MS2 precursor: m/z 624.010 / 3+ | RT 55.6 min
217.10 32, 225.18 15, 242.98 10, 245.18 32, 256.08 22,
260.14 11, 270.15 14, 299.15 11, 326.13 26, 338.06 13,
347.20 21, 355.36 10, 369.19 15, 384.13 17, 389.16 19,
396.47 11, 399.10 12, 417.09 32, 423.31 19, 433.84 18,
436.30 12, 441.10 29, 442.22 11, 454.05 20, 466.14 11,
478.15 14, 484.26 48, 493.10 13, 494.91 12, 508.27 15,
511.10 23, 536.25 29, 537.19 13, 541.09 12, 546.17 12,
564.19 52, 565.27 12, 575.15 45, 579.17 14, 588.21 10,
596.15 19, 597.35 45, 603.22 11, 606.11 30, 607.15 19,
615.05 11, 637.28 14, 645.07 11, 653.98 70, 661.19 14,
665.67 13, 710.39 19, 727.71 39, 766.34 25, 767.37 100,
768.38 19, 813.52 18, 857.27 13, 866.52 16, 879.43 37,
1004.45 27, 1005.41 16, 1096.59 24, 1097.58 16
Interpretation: FPTAFPIDDVGLIHSIK
Chance of being right: 99%
Other candidates: -
Modified residues: none; Chemical formula: C89H136N20O24; Intensity explained: 57%; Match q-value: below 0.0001; Taxon: Bacillus subtilis; Measured neutral mass: 1869.008 Da
Ion assignments: a2 at 217.10, b2 at 245.18, y2 at 260.14, y5^2 at 299.15, y3 at 347.20, a4 at 389.16, b4 at 417.09, y8^2 at 433.84, b8-18^2 or y12^3 at 436.30, y4 at 484.26, a5 at 536.25, b5 at 564.19, b5 13C at 565.27, y16^3 at 575.15, y5 at 597.35, b12^2 at 637.28, y12^2 at 653.98, y6 at 710.39, y13^2 at 727.71, y7 at 767.37, y7 13C at 768.38, y15^2 at 813.52, y8 at 866.52, b9 at 1004.45, b9 13C at 1005.41, y10 at 1096.59, y10 13C at 1097.58

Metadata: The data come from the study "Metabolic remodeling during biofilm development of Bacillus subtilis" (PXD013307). The sample derives from Bacillus subtilis subsp. subtilis NCIB 3610 = ATCC 6051 = DSM 10. The proteins had been digested by trypsin. The fragments were produced by HCD. Fragments were measured at unit resolution, so match them within 0.5 m/z.